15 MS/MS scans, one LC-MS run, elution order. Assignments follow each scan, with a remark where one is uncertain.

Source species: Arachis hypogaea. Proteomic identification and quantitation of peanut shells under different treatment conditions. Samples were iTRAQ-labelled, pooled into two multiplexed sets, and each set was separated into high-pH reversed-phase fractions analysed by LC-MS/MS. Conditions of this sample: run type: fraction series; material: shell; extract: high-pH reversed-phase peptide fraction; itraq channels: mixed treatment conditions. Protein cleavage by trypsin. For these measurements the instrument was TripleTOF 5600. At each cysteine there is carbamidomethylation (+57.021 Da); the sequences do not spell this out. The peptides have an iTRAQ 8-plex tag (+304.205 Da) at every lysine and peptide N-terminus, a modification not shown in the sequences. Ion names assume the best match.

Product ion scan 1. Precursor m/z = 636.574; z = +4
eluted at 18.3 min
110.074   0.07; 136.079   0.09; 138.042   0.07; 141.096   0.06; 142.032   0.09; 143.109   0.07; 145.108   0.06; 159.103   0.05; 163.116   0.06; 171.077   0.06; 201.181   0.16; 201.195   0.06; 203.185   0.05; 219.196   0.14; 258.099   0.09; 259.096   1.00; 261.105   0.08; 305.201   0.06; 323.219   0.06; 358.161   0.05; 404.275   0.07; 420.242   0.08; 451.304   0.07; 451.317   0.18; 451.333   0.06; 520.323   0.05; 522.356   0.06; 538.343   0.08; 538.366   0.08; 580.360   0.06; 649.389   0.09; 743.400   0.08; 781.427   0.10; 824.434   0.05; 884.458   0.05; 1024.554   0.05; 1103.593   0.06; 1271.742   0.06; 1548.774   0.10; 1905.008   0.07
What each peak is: no assignments
What it could be: none found
Precursor neutral mass: 2542.267 Da

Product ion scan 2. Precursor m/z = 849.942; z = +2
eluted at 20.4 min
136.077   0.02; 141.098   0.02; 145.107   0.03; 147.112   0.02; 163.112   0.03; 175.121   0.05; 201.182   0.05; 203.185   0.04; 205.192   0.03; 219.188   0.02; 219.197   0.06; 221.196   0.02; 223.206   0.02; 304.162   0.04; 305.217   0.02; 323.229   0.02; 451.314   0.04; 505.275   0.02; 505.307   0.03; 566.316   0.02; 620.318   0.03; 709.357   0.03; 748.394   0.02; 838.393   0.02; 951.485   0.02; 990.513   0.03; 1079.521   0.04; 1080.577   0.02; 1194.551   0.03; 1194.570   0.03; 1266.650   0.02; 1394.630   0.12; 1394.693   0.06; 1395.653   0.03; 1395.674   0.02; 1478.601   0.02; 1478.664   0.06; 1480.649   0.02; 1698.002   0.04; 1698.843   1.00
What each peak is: no assignments
What it could be: unknown
Precursor neutral mass: 1697.869 Da

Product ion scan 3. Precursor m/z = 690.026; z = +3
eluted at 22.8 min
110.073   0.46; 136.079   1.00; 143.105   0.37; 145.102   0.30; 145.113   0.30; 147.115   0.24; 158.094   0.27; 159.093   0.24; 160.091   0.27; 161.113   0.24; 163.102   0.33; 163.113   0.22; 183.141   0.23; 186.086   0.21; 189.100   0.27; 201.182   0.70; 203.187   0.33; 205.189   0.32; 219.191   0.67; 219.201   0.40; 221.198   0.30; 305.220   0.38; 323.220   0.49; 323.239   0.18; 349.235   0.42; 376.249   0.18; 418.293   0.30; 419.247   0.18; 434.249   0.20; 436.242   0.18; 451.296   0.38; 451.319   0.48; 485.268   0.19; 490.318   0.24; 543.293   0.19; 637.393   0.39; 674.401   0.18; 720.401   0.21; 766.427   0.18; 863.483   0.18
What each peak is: no assignments
What it could be: none found
Precursor neutral mass: 2067.056 Da

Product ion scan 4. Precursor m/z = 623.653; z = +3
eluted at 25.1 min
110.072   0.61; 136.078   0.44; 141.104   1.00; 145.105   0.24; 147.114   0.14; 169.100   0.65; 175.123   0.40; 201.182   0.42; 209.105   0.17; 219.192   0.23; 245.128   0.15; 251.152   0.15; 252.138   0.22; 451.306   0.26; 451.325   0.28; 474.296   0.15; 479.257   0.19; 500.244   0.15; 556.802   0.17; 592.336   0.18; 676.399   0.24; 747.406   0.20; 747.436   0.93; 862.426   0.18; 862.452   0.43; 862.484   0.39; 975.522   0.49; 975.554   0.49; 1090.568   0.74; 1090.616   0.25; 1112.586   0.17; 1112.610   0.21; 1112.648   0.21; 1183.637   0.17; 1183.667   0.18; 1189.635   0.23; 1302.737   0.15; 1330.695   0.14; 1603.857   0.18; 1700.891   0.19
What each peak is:
| m/z | ion |
|---|---|
| 1090.568 | y10 |
| 245.128 | y2-NH3 |
What it could be:
#1 DSSGQLSLGGRMNSR - doubtful
#2 LFHCIFYFFDR - doubtful
Precursor neutral mass: 1867.937 Da

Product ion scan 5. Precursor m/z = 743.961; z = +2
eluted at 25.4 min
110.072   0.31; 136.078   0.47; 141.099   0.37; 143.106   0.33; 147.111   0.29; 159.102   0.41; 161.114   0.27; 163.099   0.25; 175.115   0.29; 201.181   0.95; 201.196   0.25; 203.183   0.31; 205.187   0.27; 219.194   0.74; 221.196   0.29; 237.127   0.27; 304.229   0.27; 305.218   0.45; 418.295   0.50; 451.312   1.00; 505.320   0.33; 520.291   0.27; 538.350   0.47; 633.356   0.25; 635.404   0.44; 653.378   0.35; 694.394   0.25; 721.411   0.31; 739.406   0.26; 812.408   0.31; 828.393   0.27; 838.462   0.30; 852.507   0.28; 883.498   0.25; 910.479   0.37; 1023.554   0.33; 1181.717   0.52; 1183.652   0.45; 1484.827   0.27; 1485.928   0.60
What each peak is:
| m/z | ion |
|---|---|
| 451.312 | y1 +K |
| 538.350 | y2 +S |
| 635.404 | y3 +P |
| 418.295 | b1 +L |
| 505.320 | b2 +S |
| 852.507 | b5 +FSI |
| 721.411 | b4-H2O |
What it could be:
#1 LSFSIPSK - tentative
Precursor neutral mass: 1485.907 Da

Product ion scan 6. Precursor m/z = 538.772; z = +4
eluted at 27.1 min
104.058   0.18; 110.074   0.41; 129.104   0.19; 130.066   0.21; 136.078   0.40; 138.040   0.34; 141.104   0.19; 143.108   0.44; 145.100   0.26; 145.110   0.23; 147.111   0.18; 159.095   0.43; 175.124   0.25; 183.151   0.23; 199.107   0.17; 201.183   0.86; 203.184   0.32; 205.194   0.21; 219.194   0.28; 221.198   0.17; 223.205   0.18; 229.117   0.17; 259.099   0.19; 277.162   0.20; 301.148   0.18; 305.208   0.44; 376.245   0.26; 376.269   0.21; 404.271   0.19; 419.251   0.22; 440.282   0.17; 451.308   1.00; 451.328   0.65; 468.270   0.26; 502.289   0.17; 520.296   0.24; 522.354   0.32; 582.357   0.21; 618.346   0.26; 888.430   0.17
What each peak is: no assignments
What it could be: unassigned
Precursor neutral mass: 2151.059 Da

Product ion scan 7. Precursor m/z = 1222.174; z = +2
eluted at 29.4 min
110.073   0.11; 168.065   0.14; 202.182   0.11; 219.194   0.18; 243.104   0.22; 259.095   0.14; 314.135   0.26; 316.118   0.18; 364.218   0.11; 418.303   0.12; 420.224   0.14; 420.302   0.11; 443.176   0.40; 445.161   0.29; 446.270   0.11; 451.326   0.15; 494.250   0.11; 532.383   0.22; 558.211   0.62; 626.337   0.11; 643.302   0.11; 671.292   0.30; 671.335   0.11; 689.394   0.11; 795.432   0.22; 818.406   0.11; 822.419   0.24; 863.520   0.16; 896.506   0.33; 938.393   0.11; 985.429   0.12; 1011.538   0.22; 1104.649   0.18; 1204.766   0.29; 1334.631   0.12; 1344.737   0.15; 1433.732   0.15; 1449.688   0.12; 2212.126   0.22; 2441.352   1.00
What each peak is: no assignments
What it could be: unassigned
Precursor neutral mass: 2442.333 Da

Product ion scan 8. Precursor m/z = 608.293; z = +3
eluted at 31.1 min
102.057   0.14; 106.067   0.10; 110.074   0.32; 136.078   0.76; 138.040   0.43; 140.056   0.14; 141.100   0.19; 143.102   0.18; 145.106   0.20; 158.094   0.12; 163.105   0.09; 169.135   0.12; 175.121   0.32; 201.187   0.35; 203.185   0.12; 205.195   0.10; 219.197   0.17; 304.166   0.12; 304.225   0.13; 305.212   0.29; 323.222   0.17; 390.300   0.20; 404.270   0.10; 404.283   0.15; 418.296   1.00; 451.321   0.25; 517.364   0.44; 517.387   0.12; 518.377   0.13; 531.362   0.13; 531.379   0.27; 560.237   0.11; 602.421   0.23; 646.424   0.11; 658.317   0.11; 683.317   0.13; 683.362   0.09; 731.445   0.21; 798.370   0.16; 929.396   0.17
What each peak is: no assignments
What it could be: no reliable match
Precursor neutral mass: 1821.857 Da

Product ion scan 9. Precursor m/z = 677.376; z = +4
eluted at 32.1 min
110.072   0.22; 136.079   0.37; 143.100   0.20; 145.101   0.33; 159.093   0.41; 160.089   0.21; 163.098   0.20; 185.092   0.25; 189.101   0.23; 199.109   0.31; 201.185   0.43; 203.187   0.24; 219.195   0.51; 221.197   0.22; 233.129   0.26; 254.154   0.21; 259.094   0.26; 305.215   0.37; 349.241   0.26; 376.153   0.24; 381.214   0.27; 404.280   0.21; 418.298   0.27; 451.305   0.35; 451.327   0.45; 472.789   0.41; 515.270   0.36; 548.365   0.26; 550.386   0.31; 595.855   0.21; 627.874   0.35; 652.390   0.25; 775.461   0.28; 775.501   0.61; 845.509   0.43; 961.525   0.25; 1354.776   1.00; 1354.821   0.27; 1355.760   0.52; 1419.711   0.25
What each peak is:
| m/z | ion |
|---|---|
| 451.327 | y1 +K |
| 515.270 | b7^2 |
| 1419.711 | b10 +LNY |
| 110.072 | H immonium |
| 136.079 | Y immonium |
| 305.215 | intact tag |
What it could be:
#1 GTHSINDLNYPSITLPDLK - tentative
#2 HASTTTTTTTPMSKSNK - doubtful
Precursor neutral mass: 2705.475 Da

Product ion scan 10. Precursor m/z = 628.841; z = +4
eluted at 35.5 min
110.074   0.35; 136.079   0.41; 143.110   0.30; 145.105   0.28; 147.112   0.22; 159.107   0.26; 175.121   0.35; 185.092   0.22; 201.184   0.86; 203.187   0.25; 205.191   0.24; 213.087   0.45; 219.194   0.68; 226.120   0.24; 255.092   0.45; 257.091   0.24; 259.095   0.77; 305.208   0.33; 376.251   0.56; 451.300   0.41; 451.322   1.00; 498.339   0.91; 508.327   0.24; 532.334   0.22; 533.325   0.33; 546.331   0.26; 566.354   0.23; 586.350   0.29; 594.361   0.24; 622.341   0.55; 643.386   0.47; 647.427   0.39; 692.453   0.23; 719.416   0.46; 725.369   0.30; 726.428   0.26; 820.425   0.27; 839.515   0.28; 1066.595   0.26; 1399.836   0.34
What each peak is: no assignments
What it could be: no peptide assigned
Precursor neutral mass: 2511.335 Da

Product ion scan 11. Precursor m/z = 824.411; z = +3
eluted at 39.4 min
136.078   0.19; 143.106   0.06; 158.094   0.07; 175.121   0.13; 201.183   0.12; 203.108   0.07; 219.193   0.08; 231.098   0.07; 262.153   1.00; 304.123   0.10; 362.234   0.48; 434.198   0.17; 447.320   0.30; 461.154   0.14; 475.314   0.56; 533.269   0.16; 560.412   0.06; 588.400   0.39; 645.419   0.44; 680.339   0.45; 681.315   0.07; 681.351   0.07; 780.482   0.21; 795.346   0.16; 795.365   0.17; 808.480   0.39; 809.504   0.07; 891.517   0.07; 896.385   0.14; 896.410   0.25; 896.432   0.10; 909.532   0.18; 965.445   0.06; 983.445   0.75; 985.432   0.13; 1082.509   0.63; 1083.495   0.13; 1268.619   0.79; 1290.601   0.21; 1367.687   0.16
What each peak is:
| m/z | ion |
|---|---|
| 175.121 | y1 +R |
| 362.234 | b1 +G |
| 475.314 | b2 +L |
| 588.400 | b3 +I |
| 645.419 | b4 +G |
| 909.532 | b6 +TY |
| 158.094 | y1-NH3 |
| 891.517 | b6-H2O |
| 447.320 | a2 |
| 560.412 | a3 |
| 136.078 | Y immonium |
What it could be:
#1 GLIGTYMDWCEAFSTYPR - leaning
Precursor neutral mass: 2470.211 Da

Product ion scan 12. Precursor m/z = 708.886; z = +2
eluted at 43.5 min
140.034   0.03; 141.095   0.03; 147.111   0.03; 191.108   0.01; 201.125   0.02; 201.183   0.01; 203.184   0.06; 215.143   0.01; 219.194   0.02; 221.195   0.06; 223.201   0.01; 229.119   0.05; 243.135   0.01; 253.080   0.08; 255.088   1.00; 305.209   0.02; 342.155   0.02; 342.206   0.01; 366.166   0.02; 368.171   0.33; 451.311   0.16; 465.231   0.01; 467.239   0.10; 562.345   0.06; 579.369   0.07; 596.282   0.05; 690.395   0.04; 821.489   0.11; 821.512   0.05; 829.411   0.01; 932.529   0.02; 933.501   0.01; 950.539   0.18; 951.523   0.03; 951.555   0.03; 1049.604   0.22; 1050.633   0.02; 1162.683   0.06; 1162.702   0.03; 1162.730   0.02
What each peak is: no assignments
What it could be: unidentified
Precursor neutral mass: 1415.757 Da

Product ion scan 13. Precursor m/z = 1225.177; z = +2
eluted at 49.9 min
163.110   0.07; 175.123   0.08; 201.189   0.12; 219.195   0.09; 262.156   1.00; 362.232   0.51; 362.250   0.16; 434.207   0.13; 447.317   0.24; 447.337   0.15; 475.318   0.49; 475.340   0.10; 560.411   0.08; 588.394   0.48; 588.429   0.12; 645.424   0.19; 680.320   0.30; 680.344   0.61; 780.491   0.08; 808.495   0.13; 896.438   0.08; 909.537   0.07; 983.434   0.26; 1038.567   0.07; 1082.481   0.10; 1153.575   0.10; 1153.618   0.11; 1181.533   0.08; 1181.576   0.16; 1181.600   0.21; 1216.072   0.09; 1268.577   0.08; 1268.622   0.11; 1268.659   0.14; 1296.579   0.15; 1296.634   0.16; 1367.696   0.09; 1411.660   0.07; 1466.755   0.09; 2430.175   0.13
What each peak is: no assignments
What it could be: no confident match
Precursor neutral mass: 2448.339 Da

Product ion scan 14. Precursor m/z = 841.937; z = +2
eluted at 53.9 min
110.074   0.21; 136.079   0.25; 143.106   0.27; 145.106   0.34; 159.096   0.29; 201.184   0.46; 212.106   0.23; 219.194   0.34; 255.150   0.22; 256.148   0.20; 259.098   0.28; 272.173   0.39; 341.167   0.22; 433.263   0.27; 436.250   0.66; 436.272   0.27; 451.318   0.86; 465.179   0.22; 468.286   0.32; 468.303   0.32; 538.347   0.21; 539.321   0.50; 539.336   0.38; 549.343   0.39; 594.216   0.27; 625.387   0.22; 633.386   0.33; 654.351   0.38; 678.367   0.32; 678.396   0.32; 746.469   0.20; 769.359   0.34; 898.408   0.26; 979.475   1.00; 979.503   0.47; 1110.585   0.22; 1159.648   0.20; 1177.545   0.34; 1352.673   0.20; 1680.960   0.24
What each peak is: no assignments
What it could be: not identified
Precursor neutral mass: 1681.859 Da

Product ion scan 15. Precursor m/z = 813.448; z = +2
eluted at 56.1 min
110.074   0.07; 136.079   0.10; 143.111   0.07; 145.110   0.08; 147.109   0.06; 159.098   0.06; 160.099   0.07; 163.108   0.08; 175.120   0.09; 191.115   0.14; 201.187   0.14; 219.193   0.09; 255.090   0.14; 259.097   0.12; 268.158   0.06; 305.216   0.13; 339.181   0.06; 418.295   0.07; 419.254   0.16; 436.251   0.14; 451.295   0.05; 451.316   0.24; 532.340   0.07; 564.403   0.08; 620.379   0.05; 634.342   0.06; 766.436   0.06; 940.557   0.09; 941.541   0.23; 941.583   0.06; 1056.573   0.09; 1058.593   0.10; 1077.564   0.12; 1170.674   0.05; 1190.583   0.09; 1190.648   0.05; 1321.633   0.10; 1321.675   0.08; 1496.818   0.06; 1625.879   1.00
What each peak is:
| m/z | ion |
|---|---|
| 175.120 | y1 +R |
| 1077.564 | y9 |
| 1190.648 | y10 +L |
| 436.251 | b1 +M |
| 620.379 | b3 +LA |
| 305.216 | intact tag |
What it could be:
#1 MLAFAEQLGWR - leaning
Precursor neutral mass: 1624.881 Da